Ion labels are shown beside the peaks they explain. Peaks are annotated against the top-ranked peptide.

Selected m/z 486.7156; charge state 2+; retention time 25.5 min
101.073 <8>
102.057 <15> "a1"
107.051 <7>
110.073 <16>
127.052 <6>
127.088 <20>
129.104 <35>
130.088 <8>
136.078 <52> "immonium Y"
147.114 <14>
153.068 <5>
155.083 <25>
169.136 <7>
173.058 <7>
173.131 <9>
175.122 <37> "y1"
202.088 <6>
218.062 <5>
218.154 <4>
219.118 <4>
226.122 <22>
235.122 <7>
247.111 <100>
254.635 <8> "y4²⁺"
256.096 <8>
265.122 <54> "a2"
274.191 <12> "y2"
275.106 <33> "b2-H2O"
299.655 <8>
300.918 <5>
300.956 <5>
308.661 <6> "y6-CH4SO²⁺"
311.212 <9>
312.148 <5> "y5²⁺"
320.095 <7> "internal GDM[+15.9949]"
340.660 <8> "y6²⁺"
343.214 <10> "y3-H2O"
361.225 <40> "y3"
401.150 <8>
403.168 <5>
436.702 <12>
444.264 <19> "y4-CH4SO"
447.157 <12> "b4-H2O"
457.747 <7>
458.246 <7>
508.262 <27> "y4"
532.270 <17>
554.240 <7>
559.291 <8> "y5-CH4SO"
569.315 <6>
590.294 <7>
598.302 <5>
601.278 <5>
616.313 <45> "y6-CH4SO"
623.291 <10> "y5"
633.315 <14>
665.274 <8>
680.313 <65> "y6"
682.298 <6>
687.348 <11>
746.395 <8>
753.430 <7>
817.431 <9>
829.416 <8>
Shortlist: {"EYGDM[+15.9949]SVR": "99%"}
PTMs: oxidation on M5 | Theoretical neutral mass: 971.4018 Da | Mass error: +15.2 ppm | Share of listed intensity explained: 48% | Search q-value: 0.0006 | Protein: Cell shape-determining protein MreB (mreB, A0AAW9JX55) | Protein positions: 222-229 | Organism: Carnobacterium maltaromaticum

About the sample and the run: Experimental condition: material: bacterial cells; medium: meat simulation medium; time: exponential growth phase. Protein digestion was performed with trypsin. Measured on Q Exactive HF-X (HCD).